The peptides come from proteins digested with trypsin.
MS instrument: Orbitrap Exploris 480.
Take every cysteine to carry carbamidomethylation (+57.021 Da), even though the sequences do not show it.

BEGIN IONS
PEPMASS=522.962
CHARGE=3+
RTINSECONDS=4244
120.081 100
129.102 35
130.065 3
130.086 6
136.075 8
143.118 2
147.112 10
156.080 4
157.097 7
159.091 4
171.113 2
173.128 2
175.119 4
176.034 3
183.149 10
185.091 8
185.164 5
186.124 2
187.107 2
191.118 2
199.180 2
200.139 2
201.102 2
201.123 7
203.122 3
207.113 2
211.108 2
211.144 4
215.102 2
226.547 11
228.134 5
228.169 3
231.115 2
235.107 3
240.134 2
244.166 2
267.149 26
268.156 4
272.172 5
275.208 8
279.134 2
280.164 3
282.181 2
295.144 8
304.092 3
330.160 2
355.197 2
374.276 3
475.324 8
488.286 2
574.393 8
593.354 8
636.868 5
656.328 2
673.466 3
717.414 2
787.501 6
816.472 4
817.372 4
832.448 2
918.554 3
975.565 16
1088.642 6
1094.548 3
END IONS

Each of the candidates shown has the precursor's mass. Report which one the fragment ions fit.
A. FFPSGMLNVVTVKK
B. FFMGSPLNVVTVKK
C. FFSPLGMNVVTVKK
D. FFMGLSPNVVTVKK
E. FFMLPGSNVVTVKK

Candidate C. How many b and y ions match? 10 for A, 9 for B, 13 for C, 9 for D and 9 for E.

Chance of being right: 0.99
Fragment matches:
m/z 120.081: immonium F
m/z 129.102: y1-H2O
m/z 130.086: y1-NH3
m/z 143.118: int. LG-CO
m/z 147.112: y1
m/z 157.097: int. SP-CO
m/z 171.113: int. LG
m/z 173.128: int. VT-CO
m/z 183.149: int. PL-CO
m/z 185.091: int. SP
m/z 201.123: int. VT
m/z 207.113: int. FS-CO
m/z 211.144: int. PL
m/z 228.169: int. VK
m/z 235.107: int. FS
m/z 267.149: a2
m/z 275.208: y2
m/z 295.144: b2
m/z 355.197: int. SPLG
m/z 374.276: y3
m/z 475.324: y4
m/z 488.286: y9 2+
m/z 574.393: y5
m/z 593.354: y11 2+
m/z 636.868: y12 2+
m/z 673.466: y6
m/z 787.501: y7
m/z 975.565: y9
m/z 1088.642: y10